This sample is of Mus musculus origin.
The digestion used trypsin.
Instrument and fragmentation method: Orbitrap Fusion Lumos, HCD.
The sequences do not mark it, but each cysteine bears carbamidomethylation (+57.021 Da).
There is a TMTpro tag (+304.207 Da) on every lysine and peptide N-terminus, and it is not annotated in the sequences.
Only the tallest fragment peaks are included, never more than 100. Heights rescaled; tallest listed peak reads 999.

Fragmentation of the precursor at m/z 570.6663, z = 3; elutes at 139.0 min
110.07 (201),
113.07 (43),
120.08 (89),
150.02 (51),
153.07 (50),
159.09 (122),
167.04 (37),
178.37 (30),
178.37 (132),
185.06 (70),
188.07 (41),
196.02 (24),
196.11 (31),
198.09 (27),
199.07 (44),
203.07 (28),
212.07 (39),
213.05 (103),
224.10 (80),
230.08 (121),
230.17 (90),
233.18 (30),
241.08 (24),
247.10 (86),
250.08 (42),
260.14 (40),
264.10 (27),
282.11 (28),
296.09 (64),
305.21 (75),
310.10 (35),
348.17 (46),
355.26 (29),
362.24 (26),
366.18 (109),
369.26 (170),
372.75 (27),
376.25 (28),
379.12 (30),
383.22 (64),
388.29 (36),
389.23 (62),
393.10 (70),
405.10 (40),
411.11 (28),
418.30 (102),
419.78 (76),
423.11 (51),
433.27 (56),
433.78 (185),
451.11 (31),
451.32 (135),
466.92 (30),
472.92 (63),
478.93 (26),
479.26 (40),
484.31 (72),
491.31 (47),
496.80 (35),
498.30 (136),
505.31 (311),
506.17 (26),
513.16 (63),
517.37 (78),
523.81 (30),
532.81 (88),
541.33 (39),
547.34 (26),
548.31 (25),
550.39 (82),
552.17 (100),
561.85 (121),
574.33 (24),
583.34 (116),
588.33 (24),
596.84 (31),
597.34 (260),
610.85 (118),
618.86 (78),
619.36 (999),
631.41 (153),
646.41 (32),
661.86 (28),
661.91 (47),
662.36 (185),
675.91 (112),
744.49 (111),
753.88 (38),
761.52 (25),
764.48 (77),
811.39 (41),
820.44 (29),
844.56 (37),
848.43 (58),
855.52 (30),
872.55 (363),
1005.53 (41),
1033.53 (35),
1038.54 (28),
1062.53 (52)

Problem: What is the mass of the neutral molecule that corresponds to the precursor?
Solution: Subtract 1.00728 from the m/z and multiply the result by 3: 1708.977 Da.

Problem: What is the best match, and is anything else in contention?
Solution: {"LVNLQHLDLLNN": "confident, 99%"}

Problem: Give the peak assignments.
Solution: 619.36 (b8^2), 872.55 (b5), 505.31 (b6^2), 110.07 (imm. H), 631.41 (b3), 230.08 (y2-NH3), 561.85 (b7^2), 610.85 (b8-NH3^2), 675.91 (b9^2), 744.49 (b4), 366.18 (internal HLD), 418.30 (b1), 247.10 (y2), 517.37 (b2), 305.21 (tag ion), 479.26 (internal HLDL), 844.56 (a5), 496.80 (b6-NH3^2), 855.52 (b5-NH3)

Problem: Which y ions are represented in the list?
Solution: y2.

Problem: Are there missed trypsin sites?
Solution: Missed cleavages: none.